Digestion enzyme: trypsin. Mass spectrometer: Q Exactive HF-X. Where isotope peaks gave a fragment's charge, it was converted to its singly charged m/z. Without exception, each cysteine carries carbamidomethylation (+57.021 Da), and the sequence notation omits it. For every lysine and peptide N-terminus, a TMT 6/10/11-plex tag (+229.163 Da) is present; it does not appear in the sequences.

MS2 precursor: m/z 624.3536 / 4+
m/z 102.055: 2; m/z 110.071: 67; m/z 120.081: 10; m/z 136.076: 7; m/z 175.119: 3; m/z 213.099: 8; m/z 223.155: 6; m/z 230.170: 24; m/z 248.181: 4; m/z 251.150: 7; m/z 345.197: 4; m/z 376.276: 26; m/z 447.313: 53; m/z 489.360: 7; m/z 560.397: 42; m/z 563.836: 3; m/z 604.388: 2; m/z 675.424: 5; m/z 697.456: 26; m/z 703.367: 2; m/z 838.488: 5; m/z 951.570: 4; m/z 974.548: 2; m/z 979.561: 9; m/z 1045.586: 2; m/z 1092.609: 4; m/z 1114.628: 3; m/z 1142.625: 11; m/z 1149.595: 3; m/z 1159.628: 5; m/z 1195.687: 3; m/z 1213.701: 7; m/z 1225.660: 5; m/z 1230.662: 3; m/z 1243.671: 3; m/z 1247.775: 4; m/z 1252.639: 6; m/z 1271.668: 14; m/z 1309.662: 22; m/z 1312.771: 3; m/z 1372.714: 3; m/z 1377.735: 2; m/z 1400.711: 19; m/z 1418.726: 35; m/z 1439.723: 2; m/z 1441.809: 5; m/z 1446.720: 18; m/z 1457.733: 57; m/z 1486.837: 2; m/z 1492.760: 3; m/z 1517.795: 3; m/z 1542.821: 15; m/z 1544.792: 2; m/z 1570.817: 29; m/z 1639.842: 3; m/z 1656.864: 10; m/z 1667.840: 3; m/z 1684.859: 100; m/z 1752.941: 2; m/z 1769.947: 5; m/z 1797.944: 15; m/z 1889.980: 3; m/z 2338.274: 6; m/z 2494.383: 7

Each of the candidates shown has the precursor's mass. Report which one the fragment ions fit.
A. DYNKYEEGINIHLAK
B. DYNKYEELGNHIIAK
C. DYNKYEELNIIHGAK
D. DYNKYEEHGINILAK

Answer: A

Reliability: secure
Peaks accounted for: 102.055 is imm(E), 110.071 is imm(H), 136.076 is imm(Y), 223.155 is int IH-CO, 230.170 is whole tag, 251.150 is int IH, 345.197 is b1, 376.276 is y1, 447.313 is y2, 560.397 is y3, 697.456 is y4, 951.570 is a4, 979.561 is b4, 1114.628 is a5, 1142.625 is b5, 1243.671 is a6, 1271.668 is b6, 1372.714 is a7, 1400.711 is b7, 1439.723 is b8-H2O, 1457.733 is b8, 1542.821 is a9, 1570.817 is b9, 1656.864 is a10, 1667.840 is b10-NH3, 1684.859 is b10, 1769.947 is a11, 1797.944 is b11, 2494.383 is precursor